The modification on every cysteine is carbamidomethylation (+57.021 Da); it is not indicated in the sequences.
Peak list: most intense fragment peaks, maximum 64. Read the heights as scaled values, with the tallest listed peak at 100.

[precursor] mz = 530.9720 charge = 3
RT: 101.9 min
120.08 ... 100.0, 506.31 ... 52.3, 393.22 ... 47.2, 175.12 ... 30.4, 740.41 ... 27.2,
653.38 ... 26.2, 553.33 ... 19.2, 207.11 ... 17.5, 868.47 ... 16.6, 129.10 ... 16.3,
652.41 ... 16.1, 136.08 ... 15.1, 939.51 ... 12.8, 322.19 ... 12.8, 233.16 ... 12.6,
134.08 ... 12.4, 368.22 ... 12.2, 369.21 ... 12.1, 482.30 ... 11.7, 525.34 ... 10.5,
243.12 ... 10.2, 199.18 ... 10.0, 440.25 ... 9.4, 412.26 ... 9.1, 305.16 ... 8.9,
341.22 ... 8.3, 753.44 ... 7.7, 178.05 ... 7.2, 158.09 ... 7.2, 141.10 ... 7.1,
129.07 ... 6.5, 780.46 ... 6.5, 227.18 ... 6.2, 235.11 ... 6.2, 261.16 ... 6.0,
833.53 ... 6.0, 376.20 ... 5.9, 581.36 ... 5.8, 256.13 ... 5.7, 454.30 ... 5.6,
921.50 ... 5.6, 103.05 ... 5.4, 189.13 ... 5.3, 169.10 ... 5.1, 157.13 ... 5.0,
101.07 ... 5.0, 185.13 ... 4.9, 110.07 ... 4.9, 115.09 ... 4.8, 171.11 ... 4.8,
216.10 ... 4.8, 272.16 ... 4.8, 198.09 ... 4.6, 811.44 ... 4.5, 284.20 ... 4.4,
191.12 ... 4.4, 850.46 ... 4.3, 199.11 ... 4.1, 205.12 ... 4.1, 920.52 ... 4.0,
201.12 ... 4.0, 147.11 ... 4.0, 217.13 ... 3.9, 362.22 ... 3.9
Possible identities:
1. APTGLLVAGASFLAFR	99%
Theoretical neutral mass: 1589.8930 Da
Error: +0.8 ppm
Bonds covered: 12 of 15
Matched peaks: immonium F 120.08, y4 506.31, y3 393.22, y1 175.12, y6 740.41, y5 653.38, b6 553.33, internal-SF-28 207.11, y8 868.47, b7 652.41, y9 939.51, y2 322.19, internal-FL-28 233.16, internal-PTGL 369.21, internal-PTGLL 482.30, a6 525.34, internal-LL-28 199.18, b5 440.25, a5 412.26, y2-17 305.16, internal-LVAG 341.22, y1-17 158.09, a2 141.10, internal-AG 129.07, b9 780.46, internal-LL 227.18, internal-SF 235.11, internal-FL 261.16, y3-17 376.20, internal-PTGLLV 581.36, internal-PTG 256.13, y9-18 921.50, b2 169.10, internal-LA-28 157.13, internal-AG-28 101.07, internal-LA 185.13, internal-GL 171.11, internal-GAS 216.10, internal-GAS-18 198.09, y7 811.44, internal-GLL 284.20, y8-18 850.46, internal-PT 199.11, b11-18 920.52

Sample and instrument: The sample comes from Homo sapiens. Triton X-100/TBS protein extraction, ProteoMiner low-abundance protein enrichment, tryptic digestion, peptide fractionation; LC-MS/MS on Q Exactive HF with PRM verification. Experimental condition: material: colon tissue; method: LC-MS/MS, Q Exactive HF. The protein sample was treated with trypsin for digestion. Ions fragmented via HCD.